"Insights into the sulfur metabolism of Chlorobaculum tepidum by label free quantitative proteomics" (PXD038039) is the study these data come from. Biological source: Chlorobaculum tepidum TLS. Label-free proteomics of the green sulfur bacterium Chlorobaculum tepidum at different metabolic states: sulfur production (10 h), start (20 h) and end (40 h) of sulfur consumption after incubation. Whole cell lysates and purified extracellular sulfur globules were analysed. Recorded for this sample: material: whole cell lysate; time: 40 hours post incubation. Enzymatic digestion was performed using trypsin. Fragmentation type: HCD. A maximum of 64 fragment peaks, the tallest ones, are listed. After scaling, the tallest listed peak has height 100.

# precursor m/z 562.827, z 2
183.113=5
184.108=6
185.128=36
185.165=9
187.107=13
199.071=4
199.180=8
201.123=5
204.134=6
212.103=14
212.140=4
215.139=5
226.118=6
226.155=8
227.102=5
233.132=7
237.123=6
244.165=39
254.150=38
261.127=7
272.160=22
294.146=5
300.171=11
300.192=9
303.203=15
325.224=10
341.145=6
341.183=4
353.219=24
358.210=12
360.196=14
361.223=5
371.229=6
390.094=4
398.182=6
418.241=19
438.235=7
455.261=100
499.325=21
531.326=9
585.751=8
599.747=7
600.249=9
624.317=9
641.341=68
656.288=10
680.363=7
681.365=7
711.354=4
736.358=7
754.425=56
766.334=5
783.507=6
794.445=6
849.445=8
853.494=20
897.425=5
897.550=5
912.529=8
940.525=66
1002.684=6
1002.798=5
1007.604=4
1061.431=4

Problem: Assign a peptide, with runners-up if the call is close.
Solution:
1. ALSVIWPNPK | 99%

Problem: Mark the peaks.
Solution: 244.165 (y2), 358.210 (y3), 455.261 (y4), 641.341 (y5), 754.425 (y6), 853.494 (y7), 940.525 (y8), 185.128 (b2), 272.160 (b3), 371.229 (b4), 226.155 (y2-H2O), 341.183 (y3-NH3), 438.235 (y4-NH3), 624.317 (y5-NH3), 254.150 (b3-H2O), 353.219 (b4-H2O), 183.113 (LS-H2O internal), 184.108 (PN-CO internal), 187.107 (SV internal), 201.123 (LS internal), 212.103 (PN internal), 300.171 (IW internal), 300.192 (LSV internal), 398.182 (WPN internal)